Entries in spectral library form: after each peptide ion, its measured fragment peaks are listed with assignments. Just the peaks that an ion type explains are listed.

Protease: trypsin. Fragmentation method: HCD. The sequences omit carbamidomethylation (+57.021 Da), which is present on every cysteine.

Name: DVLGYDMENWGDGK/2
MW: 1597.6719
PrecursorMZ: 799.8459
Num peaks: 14
147.112 53 y1
159.091 19 immonium W
186.123 36 y2-H2O
187.108 100 a2
204.134 19 y2
215.102 85 b2
376.185 19 y4
449.204 19 int LGYD
544.260 14 y5-H2O
562.270 16 y5
676.310 41 y6
936.393 17 y8
1051.420 56 y9
1271.504 57 y11
Posterior probability: 99%

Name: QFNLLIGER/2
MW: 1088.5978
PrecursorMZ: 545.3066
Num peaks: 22
175.119 40 y1
200.139 10 int NL-CO
228.134 26 int NL
248.139 28 a2
258.124 23 b2-H2O
259.107 17 b2-NH3
276.134 9 b2
341.218 5 int NLL
344.156 12 y3-NH3
361.182 63 y3
372.168 16 b3-H2O
373.149 88 b3-NH3
390.178 10 b3
474.266 100 y4
485.252 15 b4-H2O
486.235 19 b4-NH3
536.301 51 precursor-H2O^2+
587.350 99 y5
598.336 10 b5-H2O
700.434 34 y6
814.478 92 y7
961.551 17 y8
Posterior probability: 99%

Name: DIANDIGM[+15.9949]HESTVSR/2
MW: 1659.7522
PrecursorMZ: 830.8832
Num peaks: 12
175.118 20 y1
201.123 93 a2
229.118 64 b2
300.155 29 b3
301.114 59 int AND
462.269 19 y4
529.222 38 b5
549.293 24 y5
678.341 37 y6
798.883 34 precursor-CH4SO^2+
815.402 72 y7
1019.453 100 y9
Posterior probability: 99%